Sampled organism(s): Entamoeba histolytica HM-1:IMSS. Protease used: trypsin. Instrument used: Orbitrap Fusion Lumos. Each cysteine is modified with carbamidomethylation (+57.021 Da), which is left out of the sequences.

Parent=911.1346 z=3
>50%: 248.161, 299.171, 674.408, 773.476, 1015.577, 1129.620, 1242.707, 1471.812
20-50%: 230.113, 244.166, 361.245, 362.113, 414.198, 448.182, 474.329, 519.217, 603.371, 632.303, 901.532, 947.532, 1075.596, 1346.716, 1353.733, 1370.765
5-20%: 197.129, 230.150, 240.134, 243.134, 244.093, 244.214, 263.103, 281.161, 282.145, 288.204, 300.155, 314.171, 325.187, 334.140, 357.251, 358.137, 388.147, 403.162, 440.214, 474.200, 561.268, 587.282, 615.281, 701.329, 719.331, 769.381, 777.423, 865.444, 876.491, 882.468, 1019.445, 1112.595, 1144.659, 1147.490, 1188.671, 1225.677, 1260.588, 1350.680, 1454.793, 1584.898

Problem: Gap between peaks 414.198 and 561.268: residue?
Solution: The interval measures 147.070 and matches phenylalanine (F), residue mass 147.068.

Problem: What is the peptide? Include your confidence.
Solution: NAIDFASANDQLTQLNNQVAELITK [99%]

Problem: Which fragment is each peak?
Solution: 1129.620 is y10; 674.408 is y6; 299.171 is b3; 248.161 is y2; 773.476 is y7; 1471.812 is y13; 1242.707 is y11; 1015.577 is y9; 361.245 is y3; 474.329 is y4; 414.198 is b4; 1370.765 is y12; 603.371 is y5; 632.303 is b6; 901.532 is y8; 1353.733 is y12-NH3; 230.113 is TQ internal; 561.268 is b5; 1112.595 is y10-NH3; 1454.793 is y13-NH3; 358.137 is NDQ internal; 719.331 is b7; 243.134 is EL internal; 615.281 is b6-NH3; 282.145 is b3-NH3; 263.103 is DF internal; 1225.677 is y11-NH3; 1584.898 is y14; 1019.445 is b10; 300.155 is AID internal; 701.329 is b7-H2O; 244.093 is DQ internal; 1260.588 is b12; 314.171 is AEL internal; 334.140 is DFA internal; 388.147 is SAND internal; 281.161 is b3-H2O; 230.150 is y2-H2O
Apparently also in the isolation window: NSCIDSLEGVFEIIPK, charge 2, m/z 910.96; its peaks: 244.166 is y2; 357.251 is y3; 362.113 is b3; 1144.659 is y10; 1346.716 is y12